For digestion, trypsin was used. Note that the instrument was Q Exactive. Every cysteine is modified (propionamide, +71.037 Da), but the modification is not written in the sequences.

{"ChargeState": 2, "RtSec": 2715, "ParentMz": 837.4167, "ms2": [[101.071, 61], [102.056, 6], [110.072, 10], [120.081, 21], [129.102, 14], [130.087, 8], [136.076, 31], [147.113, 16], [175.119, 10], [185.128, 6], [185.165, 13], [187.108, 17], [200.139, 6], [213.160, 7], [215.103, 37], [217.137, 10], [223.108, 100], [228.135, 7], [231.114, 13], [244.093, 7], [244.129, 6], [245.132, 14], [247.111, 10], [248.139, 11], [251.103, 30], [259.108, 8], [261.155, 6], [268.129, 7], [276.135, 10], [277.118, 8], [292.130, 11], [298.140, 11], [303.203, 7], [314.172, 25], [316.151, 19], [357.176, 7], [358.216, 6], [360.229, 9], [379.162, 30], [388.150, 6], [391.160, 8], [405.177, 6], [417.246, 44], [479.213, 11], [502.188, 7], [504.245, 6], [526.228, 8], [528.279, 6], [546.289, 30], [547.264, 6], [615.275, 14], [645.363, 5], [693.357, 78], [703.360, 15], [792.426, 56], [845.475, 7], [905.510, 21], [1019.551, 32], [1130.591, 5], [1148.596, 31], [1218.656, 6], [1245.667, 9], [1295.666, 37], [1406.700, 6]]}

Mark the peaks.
{"y1": 147.11, "y3": 303.20, "y5": 417.25, "y6": 546.29, "y7": 693.36, "y8": 792.43, "y9": 905.51, "y10": 1019.55, "y11": 1148.60, "y12": 1295.67, "b2": 251.10, "b3": 379.16, "b4": 526.23, "y1-H2O": 129.10, "y1-NH3": 130.09, "y6-H2O": 528.28, "y11-H2O": 1130.59, "y13-NH3": 1406.70, "y13-H2O++": 703.36, "a2": 223.11, "LV-CO internal": 185.17, "NL-CO internal": 200.14, "LV internal": 213.16, "NL internal": 228.14, "EN internal": 244.09, "QF-CO internal": 248.14, "FE-H2O internal": 259.11, "QF internal": 276.14, "FE internal": 277.12, "YQ internal": 292.13, "ENL internal": 357.18, "LVF internal": 360.23, "FEN internal": 391.16, "QFE internal": 405.18, "FENL internal": 504.25, "Q immonium": 101.07, "E immonium": 102.06, "F immonium": 120.08, "Y immonium": 136.08}

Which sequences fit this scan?
SYQFENLVFEGGGVK [very high]

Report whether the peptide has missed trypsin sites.
No missed sites.